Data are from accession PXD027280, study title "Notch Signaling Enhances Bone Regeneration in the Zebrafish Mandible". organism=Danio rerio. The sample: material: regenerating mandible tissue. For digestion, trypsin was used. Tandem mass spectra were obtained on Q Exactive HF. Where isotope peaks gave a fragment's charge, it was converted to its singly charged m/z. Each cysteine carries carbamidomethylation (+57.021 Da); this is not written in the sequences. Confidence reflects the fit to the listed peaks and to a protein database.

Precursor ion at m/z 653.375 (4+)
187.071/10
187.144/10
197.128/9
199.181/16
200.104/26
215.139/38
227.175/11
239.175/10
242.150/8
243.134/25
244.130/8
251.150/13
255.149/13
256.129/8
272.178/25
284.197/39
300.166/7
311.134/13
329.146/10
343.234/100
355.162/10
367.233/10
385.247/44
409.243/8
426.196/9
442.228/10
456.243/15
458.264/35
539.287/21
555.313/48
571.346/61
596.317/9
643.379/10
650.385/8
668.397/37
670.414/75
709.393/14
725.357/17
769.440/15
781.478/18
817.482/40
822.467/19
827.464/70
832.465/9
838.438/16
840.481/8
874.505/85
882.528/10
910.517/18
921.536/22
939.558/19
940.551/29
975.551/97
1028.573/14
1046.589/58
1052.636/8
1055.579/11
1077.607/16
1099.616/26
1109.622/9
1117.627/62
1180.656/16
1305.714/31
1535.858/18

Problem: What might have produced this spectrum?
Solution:
1. GLLTPGTSLVLLEAQAATGFVIDPVK | 0.99

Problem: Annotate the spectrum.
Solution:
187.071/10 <unassigned>
187.144/10 <internal-LT-CO>
197.128/9 <internal-PV>
199.181/16 <internal-LL-CO>
200.104/26 <internal-AQ>
215.139/38 <internal-LT>
227.175/11 <internal-LL>
239.175/10 <unassigned>
242.150/8 <unassigned>
243.134/25 <internal-LE>
244.130/8 <internal-AAT>
251.150/13 <unassigned>
255.149/13 <unassigned>
256.129/8 <internal-TPG>
272.178/25 <unassigned>
284.197/39 <b3>
300.166/7 <unassigned>
311.134/13 <internal-EAQ-H2O>
329.146/10 <internal-EAQ>
343.234/100 <y3>
355.162/10 <unassigned>
367.233/10 <b4-H2O>
385.247/44 <b4>
409.243/8 <y7²⁺>
426.196/9 <unassigned>
442.228/10 <internal-LEAQ>
456.243/15 <internal-PGTSL>
458.264/35 <y4>
539.287/21 <unassigned>
555.313/48 <internal-PGTSLV>
571.346/61 <y5>
596.317/9 <unassigned>
643.379/10 <unassigned>
650.385/8 <unassigned>
668.397/37 <unassigned>
670.414/75 <y6>
709.393/14 <b8-H2O>
725.357/17 <unassigned>
769.440/15 <unassigned>
781.478/18 <unassigned>
817.482/40 <y7>
822.467/19 <b9-H2O>
827.464/70 <y16-H2O²⁺>
832.465/9 <unassigned>
838.438/16 <unassigned>
840.481/8 <b9>
874.505/85 <y8>
882.528/10 <unassigned>
910.517/18 <unassigned>
921.536/22 <b10-H2O>
939.558/19 <b10>
940.551/29 <unassigned>
975.551/97 <y9>
1028.573/14 <y10-H2O>
1046.589/58 <y10>
1052.636/8 <b11>
1055.579/11 <unassigned>
1077.607/16 <unassigned>
1099.616/26 <y11-H2O>
1109.622/9 <unassigned>
1117.627/62 <y11>
1180.656/16 <unassigned>
1305.714/31 <unassigned>
1535.858/18 <unassigned>

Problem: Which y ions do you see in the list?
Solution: y3, y4, y5, y6, y7, y8, y9, y10 and y11.